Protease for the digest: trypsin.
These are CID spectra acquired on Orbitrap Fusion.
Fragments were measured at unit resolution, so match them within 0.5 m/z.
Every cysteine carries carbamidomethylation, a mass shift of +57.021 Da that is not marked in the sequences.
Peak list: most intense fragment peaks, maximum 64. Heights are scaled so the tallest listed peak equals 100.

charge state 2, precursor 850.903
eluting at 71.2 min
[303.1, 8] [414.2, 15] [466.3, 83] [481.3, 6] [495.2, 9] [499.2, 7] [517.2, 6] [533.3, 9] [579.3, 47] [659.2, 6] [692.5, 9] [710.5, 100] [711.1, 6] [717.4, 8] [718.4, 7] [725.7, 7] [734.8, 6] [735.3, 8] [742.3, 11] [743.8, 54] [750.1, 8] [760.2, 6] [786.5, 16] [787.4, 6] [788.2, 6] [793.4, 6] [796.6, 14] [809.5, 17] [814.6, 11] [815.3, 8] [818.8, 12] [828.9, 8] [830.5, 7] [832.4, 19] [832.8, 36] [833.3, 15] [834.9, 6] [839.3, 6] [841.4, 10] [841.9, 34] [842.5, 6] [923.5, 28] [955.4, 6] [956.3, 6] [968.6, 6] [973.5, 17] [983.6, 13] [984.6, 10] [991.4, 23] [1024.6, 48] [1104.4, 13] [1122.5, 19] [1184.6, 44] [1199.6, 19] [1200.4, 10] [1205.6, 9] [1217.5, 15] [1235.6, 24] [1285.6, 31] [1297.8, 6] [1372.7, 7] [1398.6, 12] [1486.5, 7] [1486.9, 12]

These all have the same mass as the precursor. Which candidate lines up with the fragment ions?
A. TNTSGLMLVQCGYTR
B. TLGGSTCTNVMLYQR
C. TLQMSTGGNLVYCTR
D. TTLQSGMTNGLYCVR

The answer is B. Count the b and y ions that match: 6 for A, 17 for B, 2 for C and 4 for D.

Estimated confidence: confident
Fragment assignments:
y5	710.5
y3	466.3
y13++	743.8
y8	1024.6
y4	579.3
y9	1184.6
precursor-H2O++	841.9
y10	1285.6
y7	923.5
b12	1235.6
b10	991.4
b11	1122.5
y6	809.5
b10-H2O	973.5
b12-H2O	1217.5
b13	1398.6
y13	1486.9
y5-H2O	692.5
y2	303.1
y11	1372.7
b6-H2O	499.2
b7-H2O	659.2
b6	517.2